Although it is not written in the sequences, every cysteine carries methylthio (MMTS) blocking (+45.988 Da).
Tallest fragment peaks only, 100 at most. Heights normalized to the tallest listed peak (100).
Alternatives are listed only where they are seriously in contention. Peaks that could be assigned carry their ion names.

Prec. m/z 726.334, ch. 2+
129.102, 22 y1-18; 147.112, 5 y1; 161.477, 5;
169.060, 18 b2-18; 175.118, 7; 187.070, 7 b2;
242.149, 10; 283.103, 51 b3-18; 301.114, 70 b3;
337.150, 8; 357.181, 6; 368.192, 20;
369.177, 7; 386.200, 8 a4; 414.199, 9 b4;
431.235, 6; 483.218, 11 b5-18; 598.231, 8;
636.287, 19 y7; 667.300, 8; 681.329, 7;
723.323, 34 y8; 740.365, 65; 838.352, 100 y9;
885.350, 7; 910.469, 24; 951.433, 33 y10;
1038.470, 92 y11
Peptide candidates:
- EGNISIN[Deamidated]SGSGNSSK	99%
Mods: deamidation on N7 | Formula: C56H94N18O27 | Calculated monoisotopic mass: 1450.6536 Da | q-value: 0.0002 | Source protein: Ras-related protein SEC4 (SEC4, P07560)

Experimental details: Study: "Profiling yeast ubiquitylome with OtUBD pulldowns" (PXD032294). The biological source of the sample is Saccharomyces cerevisiae. Sample details: material: whole cell lysate, affinity pulldown eluate; medium: YPD; time: mid-exponential phase. Proteins were digested with trypsin. The mass spectrometer used for acquisition was Q Exactive.